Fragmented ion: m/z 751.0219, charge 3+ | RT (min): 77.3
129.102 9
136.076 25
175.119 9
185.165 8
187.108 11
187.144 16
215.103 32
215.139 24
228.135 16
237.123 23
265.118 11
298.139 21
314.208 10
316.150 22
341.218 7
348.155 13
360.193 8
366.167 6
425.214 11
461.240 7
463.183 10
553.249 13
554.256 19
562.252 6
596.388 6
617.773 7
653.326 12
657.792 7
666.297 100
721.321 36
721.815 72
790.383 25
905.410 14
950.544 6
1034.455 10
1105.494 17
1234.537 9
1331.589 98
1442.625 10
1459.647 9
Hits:
  VDTYTLVQPEAEDHVESYR (prob. 0.99)
PTMs: none; Elemental formula: C98H147N25O36; Backbone bonds with an ion: 13 of 18; Species: Homo sapiens; Neutral mass: 2250.044 Da
Assignments: 136.08: imm. Y, 175.12: y1, 187.11: a2, 187.14: TL-28 internal, 215.10: b2, 215.14: TL internal, 228.14: VQ internal, 237.12: TY-28 internal, 265.12: TY internal, 298.14: b3-18, 314.21: TLV internal, 316.15: b3, 341.22: LVQ internal, 348.16: TYT-18 internal, 366.17: TYT internal, 425.21: y3, 553.25: y9^2, 554.26: y4, 562.25: b5-18, 617.77: y10^2, 653.33: y5, 666.30: y11^2, 721.32: y12-18^2, 721.82: y12-17^2, 790.38: y6, 905.41: y7, 1034.46: y8, 1105.49: y9, 1234.54: y10, 1331.59: y11, 1442.63: y12-17, 1459.65: y12

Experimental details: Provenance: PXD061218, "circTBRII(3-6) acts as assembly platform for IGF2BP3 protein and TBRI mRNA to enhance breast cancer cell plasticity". Sampled organism(s): Homo sapiens. Sample conditions: strain: MDA-MB-231; material: cell lysate; extract: RNA pull-down with biotinylated antisense probe, on-bead tryptic digest. Enzyme used for proteolysis: trypsin. Instrument and fragmentation method: Orbitrap Exploris 480, HCD.